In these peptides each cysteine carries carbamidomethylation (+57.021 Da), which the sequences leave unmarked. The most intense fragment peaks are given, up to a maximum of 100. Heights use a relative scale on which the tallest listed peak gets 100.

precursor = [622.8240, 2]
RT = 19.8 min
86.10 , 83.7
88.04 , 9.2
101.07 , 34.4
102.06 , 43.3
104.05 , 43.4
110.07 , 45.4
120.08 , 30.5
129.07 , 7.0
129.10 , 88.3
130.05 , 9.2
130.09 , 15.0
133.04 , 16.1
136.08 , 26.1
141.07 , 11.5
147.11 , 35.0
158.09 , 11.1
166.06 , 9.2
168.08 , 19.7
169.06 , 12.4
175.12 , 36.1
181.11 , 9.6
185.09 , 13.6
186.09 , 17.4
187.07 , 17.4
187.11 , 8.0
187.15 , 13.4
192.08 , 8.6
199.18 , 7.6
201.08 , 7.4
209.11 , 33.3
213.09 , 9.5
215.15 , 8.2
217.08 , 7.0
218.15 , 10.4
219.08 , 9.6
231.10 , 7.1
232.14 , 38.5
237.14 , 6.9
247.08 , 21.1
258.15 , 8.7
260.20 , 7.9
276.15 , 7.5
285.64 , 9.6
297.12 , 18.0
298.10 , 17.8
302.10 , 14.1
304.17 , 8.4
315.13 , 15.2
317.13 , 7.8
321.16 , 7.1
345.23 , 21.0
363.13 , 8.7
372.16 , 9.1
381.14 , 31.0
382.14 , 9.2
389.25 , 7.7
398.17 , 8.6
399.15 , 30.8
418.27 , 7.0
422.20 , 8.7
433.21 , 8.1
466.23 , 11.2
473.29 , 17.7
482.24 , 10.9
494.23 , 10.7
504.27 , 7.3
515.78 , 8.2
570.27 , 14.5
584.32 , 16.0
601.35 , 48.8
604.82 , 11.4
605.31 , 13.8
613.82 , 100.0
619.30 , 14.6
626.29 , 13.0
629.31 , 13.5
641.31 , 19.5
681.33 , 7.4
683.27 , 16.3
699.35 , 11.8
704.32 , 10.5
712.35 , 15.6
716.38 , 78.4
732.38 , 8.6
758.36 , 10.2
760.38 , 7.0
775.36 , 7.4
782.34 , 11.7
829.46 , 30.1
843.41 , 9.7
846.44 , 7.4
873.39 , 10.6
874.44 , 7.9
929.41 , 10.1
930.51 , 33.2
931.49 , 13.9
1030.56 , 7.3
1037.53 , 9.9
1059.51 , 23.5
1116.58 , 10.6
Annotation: 175.12 = y1 +R, 232.14 = y2 +G, 345.23 = y3 +L, 473.29 = y4 +Q, 601.35 = y5 +Q, 716.38 = y6 +D, 829.46 = y7 +L, 930.51 = y8 +T, 1116.58 = y10 +GE, 186.09 = b2 +QG, 315.13 = b3 +E, 584.32 = y5-NH3, 699.35 = y6-NH3, 168.08 = b2-H2O, 169.06 = b2-NH3, 297.12 = b3-H2O, 298.10 = b3-NH3, 398.17 = b4-H2O, 399.15 = b4-NH3, 626.29 = b6-H2O, 101.07 = a1, 158.09 = a2, 613.82 = precursor-H2O++, 86.10 = imm. L/I, 88.04 = imm. D, 102.06 = imm. E
Hits:
1. QGETLDQQLGR, probability 99%
Chemical formula: C50H85N17O20 | Monoisotopic mass: 1243.6157 Da | Precursor mass error: +14.3 ppm | Cleavages seen: 10 of 10 | Protein: NPC intracellular cholesterol transporter 1 (NPC1, O15118) | Residues: 716-726 | Measured neutral mass: 1243.633 Da

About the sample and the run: The origin of the sample is Homo sapiens. Recorded for this sample: strain: HK-2; material: cells. The digesting enzyme was trypsin. Acquisition: HCD on Q Exactive.